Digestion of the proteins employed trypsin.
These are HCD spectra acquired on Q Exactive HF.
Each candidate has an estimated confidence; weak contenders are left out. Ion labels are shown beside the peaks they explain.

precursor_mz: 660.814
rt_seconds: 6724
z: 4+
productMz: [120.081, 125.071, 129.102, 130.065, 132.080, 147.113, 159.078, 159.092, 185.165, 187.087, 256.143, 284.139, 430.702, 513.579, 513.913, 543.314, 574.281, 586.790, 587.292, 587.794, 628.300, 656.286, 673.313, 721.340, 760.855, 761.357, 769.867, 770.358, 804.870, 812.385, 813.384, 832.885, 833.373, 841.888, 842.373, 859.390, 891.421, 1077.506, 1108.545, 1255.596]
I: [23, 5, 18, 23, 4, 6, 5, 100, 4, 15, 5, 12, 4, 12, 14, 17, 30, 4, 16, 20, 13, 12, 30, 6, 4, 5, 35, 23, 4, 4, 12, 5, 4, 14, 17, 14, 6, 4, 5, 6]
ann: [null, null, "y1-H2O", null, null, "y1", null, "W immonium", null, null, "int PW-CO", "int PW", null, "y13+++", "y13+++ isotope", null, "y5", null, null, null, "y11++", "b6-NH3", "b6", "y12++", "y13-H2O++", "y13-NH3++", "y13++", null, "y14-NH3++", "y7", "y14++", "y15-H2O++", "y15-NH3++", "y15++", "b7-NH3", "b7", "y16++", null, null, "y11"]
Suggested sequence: DKSDNLWVGSPWSIENHTPENSK, probability 0.90
Mods: none; Share of listed intensity explained: 69%; Backbone bonds with an ion: 10 of 22; Order not fixed by the main ion series: D1-L6, S13-N16, H17-T18, P19-S22